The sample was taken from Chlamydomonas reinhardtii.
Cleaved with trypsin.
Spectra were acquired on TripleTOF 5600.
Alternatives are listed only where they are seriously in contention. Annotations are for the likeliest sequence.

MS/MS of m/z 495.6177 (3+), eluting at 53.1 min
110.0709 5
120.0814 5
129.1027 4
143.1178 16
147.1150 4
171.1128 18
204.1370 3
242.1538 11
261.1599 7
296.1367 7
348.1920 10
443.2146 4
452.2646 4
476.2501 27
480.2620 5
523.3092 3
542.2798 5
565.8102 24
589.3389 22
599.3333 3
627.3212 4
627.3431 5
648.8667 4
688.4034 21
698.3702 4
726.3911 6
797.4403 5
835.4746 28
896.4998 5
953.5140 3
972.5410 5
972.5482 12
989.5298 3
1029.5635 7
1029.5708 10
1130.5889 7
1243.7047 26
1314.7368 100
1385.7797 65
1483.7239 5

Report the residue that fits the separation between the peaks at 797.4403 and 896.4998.
That is a gap of 99.0595, so it matches valine (V) (residue mass 99.0684).

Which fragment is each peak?
110.0709 = immonium H | 120.0814 = immonium F | 129.1027 = y1-H2O | 143.1178 = a2 | 147.1150 = y1 | 171.1128 = b2 | 204.1370 = y2 | 242.1538 = b3 | 261.1599 = y3 | 296.1367 = internal-TGH | 348.1920 = y4 | 476.2501 = y6 | 565.8102 = y12++ | 589.3389 = y7 | 648.8667 = y14-H2O++ | 688.4034 = y8 | 797.4403 = b8 | 835.4746 = y9 | 896.4998 = b9 | 972.5410 = y10 | 1029.5635 = y11 | 1243.7047 = y13 | 1314.7368 = y14 | 1385.7797 = y15

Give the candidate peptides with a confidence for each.
VAALTGHFVIGASGGK (0.99)